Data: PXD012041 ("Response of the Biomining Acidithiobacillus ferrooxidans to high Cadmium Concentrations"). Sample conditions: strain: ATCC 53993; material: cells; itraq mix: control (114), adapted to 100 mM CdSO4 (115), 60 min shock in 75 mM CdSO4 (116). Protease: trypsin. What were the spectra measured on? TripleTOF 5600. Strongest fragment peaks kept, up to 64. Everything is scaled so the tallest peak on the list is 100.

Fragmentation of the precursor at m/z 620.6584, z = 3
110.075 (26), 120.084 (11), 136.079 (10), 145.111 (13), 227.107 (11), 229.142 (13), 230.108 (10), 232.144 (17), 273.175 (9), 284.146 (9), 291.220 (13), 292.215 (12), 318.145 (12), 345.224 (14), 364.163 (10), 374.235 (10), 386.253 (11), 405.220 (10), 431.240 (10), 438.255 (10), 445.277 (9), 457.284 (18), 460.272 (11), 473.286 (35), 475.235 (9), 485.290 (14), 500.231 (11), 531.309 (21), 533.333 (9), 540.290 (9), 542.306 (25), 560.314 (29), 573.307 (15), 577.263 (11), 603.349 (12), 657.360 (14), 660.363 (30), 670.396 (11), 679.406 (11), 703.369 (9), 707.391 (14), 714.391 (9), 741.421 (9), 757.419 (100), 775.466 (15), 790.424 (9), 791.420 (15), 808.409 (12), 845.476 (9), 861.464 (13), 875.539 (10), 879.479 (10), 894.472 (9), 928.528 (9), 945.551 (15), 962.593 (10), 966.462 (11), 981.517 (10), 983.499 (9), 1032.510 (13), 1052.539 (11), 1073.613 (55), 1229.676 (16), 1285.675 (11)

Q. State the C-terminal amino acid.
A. Arginine, i.e. R.

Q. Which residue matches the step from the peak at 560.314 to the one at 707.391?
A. The residue mass of phenylalanine (F) is 147.068, which matches the gap of 147.077.

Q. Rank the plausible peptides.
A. [iTRAQ4plex]-SIQSFTASHPEATLAR
Estimated confidence: confident
Other candidates: -

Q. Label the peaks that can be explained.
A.
y7	757.419
b3	473.286
y6	660.363
b4	560.314
b4-H2O	542.306
b1	232.144
b6-NH3	791.420
b5	707.391
b2	345.224
b7-H2O	861.464
Imm-F	120.084
y10	1052.539
y9	981.517
int. HPE	364.163
b7	879.479
y8	894.472
b6-H2O	790.424

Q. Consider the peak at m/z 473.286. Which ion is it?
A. That's b3 at m/z 473.286, in other words the first 3 residues (SIQ), charge 1+.

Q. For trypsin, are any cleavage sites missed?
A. Missed cleavages: none.